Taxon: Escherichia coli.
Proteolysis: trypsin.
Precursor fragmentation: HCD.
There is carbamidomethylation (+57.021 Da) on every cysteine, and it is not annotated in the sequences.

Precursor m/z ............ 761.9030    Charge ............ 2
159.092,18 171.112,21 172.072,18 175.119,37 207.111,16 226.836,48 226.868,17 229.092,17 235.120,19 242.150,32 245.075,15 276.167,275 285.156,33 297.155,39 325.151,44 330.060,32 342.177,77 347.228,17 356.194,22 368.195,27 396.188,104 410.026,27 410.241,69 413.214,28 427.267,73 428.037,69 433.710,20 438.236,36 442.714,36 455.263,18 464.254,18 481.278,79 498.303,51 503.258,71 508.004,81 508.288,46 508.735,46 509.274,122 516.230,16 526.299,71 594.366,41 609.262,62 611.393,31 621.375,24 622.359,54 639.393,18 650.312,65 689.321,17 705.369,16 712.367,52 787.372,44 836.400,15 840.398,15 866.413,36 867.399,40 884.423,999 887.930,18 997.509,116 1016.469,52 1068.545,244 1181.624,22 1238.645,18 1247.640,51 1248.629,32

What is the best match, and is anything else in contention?
LGNGIAIPHGTTDTR, high, 99%

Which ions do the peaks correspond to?
884.423  y8
276.167  y2
1068.545  y10
509.274  b6-NH3
997.509  y9
342.177  b4
427.267  a5
526.299  b6
650.312  y6
609.262  PHGTTD internal
622.359  b7-NH3
498.303  a6
1247.640  b13
508.288  b6-H2O
325.151  b4-NH3
787.372  y7
867.399  y8-NH3
175.119  y1
438.236  b5-NH3
442.714  y8^2
866.413  y8-H2O
285.156  b3
242.150  GIA internal
621.375  b7-H2O
1181.624  y11
356.194  NGIA internal
171.112  b2
433.710  y8-H2O^2
235.120  PH internal
172.072  GN internal
455.263  b5
1238.645  y12
229.092  GNG internal
705.369  y14^2

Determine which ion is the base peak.
Assignment for m/z 884.423: y8, i.e. the last 8 residues (PHGTTDTR), charge 1+.